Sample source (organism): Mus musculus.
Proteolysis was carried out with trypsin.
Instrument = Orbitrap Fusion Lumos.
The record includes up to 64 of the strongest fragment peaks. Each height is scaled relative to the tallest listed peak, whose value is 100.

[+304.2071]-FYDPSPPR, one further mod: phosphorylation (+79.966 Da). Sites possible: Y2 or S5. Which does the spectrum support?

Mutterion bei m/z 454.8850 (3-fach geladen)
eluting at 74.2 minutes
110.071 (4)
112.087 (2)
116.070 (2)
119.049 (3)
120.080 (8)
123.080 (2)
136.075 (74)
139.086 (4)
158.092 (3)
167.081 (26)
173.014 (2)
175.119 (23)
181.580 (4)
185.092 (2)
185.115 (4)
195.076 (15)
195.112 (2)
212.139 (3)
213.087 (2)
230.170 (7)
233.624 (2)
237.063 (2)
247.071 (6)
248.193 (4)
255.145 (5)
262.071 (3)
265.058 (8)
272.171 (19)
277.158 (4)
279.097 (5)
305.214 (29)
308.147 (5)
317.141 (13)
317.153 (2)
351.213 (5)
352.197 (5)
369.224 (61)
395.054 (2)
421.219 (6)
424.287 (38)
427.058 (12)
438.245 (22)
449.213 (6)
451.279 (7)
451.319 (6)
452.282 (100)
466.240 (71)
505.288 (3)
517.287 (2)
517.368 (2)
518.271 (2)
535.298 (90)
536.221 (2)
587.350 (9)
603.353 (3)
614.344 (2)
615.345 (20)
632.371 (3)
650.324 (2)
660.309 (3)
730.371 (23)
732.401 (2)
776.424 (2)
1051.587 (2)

The modification sits at S5, so the peptide is [+304.2071]-FYDPS[+79.9663]PPR. y(5)++ at 317.141, b(2) at 615.345 and b(3) at 730.371 will fit S5 but will not fit Y2.

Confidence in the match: confident, 99%
Fragment ions: 175.119 y(1), 272.171 y(2), 369.224 y(3), 185.115 y(3)++, 536.221 y(4), 317.141 y(5)++, 452.282 b(1), 615.345 b(2), 730.371 b(3), 158.092 y(1)-NH3, 255.145 y(2)-NH3, 351.213 y(3)-H2O, 352.197 y(3)-NH3, 438.245 y(4)-H3PO4, 535.298 y(5)-H3PO4, 650.324 y(6)-H3PO4, 424.287 a(1), 587.350 a(2), 449.213 p-NH3+++, 185.092 int(DP-CO), 195.112 int(PP), 213.087 int(DP), 237.063 int(PS[+79.9663]-CO), 265.058 int(PS[+79.9663]), 279.097 int(YD), 112.087 imm R-NH3, 120.080 imm F, 136.075 imm Y, 305.214 whole tag